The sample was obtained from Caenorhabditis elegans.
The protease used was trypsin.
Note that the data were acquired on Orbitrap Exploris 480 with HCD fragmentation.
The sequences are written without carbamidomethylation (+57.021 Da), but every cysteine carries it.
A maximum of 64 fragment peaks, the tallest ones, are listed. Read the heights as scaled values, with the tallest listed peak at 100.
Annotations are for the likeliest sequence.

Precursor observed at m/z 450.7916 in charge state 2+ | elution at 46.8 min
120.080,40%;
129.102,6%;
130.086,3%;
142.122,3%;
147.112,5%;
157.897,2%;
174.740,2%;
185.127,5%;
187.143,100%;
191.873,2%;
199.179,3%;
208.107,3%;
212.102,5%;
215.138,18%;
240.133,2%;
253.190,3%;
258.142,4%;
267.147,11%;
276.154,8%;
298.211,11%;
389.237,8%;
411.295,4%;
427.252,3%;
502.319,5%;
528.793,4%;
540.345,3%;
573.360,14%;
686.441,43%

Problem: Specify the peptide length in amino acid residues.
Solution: The peptide has 8 residues.

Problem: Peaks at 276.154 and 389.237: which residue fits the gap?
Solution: Peak-to-peak difference 113.083; matches leucine or isoleucine (L/I), residue mass 113.084.

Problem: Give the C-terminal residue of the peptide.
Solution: K (lysine).

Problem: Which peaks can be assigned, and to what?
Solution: 147.11 y1 +K, 276.15 y2 +E, 389.24 y3 +I, 502.32 y4 +L, 573.36 y5 +A, 686.44 y6 +L, 215.14 b2 +TI, 129.10 y1-H2O, 130.09 y1-NH3, 258.14 y2-H2O, 187.14 a2, 185.13 internal-LA, 298.21 internal-ILA, 411.30 internal-ILAL, 427.25 internal-ALIE

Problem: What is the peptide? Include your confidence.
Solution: TILALIEK
Confidence: very strong, 99%
Lower-ranked matches: -